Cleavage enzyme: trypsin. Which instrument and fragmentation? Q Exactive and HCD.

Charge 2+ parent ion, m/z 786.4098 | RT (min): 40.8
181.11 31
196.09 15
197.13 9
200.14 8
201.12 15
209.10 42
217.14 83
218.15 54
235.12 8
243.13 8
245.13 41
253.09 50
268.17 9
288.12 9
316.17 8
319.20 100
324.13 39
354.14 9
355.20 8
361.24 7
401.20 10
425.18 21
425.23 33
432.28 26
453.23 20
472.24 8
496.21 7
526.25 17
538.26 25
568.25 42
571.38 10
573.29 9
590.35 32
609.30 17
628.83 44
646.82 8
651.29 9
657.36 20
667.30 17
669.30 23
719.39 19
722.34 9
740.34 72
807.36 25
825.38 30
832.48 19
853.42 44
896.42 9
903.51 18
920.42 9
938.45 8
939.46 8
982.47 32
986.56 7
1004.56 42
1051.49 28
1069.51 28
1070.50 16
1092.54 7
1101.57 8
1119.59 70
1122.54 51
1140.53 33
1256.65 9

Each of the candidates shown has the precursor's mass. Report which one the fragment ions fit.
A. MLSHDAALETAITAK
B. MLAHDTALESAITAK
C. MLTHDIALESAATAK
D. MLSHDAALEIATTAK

Candidate B.

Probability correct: 0.99
Ions assigned:
218.15: y2
319.20: y3
432.28: y4
590.35: y6
719.39: y7
832.48: y8
903.51: y9
1004.56: y10
1119.59: y11
1256.65: y12
628.83: y12++
245.13: b2
316.17: b3
453.23: b4
568.25: b5
669.30: b6
740.34: b7
853.42: b8
982.47: b9
1069.51: b10
1140.53: b11
200.14: y2-H2O
201.12: y2-NH3
986.56: y10-H2O
1101.57: y11-H2O
651.29: b6-H2O
722.34: b7-H2O
1051.49: b10-H2O
526.25: b10-H2O++
1122.54: b11-H2O
217.14: a2
425.23: a4
181.11: internal AH-CO
209.10: internal AH
243.13: internal LE
253.09: internal HD
288.12: internal DTA
324.13: internal AHD
354.14: internal HDT
401.20: internal DTAL
425.18: internal AHDT